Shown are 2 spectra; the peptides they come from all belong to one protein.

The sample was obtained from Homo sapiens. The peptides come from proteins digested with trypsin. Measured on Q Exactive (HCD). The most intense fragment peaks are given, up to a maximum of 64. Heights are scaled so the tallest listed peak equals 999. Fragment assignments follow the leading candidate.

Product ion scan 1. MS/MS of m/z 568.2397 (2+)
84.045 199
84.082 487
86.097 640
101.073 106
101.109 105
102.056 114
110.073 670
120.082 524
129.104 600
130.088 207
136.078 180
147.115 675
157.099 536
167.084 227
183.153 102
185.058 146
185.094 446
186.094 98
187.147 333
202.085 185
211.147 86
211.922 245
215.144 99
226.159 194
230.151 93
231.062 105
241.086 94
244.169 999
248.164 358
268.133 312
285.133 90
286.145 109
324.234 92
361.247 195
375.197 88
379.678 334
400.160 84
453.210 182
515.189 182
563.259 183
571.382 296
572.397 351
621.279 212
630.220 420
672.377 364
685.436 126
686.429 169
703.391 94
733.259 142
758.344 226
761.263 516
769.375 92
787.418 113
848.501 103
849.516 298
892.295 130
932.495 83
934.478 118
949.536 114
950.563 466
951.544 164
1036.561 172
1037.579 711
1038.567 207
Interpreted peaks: 244.169: y2, 147.115: y1, 110.073: imm(H), 129.104: y1-H2O, 120.082: imm(F), 761.263: b6, 84.082: imm(K-NH3), 630.220: b5, 379.678: y6^2+, 758.344: y6, 621.279: y5, 130.088: y1-NH3, 226.159: y2-H2O, 453.210: y7^2+, 515.189: b4, 892.295: b7, 101.109: imm(K), 231.062: b2
Possible peptides:
  DDFHDMMPK (prob. 0.99)

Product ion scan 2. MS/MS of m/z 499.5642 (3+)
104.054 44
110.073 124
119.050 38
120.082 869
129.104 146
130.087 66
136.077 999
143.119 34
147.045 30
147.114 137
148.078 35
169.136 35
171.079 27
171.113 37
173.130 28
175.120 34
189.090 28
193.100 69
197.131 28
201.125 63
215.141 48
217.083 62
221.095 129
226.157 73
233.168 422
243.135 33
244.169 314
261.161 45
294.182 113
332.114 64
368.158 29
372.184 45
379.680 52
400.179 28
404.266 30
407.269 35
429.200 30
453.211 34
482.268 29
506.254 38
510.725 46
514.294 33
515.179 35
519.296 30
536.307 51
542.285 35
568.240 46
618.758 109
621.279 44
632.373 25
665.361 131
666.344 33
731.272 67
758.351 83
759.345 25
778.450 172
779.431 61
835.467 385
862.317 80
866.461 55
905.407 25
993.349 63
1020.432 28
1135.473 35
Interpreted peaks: 120.082: imm(F), 233.168: a2, 244.169: y2, 129.104: y1-H2O, 147.114: y1, 110.073: imm(H), 618.758: y10^2+, 758.351: y6, 226.157: y2-H2O, 130.087: y1-NH3, 332.114: TDD internal, 379.680: y6^2+, 568.240: y9^2+, 510.725: y8^2+, 261.161: b2, 104.054: imm(M), 621.279: y5, 506.254: y4, 515.179: HDMM internal, 1135.473: y9, 453.211: y7^2+, 1020.432: y8, 905.407: y7
Possible peptides:
  FITDDFHDMMPK (prob. 0.99)

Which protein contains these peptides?
Endoplasmin (HSP90B1, P14625).

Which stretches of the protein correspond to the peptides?
FITDDFHDMMPK (417-428), DDFHDMMPK (420-428).

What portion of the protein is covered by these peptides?
The peptides include 12 of the 803 residues of the protein (1%).